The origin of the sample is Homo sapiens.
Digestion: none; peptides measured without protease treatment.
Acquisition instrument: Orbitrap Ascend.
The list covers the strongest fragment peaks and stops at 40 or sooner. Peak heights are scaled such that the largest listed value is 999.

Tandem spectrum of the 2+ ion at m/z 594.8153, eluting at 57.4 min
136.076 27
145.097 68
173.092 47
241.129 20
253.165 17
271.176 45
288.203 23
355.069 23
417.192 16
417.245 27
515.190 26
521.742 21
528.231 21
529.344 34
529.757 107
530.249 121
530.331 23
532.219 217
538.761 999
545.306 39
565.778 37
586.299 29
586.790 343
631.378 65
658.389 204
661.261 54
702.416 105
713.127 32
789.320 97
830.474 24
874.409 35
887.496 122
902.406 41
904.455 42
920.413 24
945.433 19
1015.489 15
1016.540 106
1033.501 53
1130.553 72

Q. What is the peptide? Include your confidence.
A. TAEGQATLERL, 99%

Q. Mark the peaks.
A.
- 145.097: a2
- 173.092: b2
- 271.176: y2-NH3
- 288.203: y2
- 417.245: y3
- 530.331: y4
- 586.299: prec-NH3^2+
- 631.378: y5
- 702.416: y6
- 830.474: y7
- 887.496: y8
- 1016.540: y9

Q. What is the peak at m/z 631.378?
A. It is y5 at m/z 631.378: the last 5 residues (TLERL), charge 1+.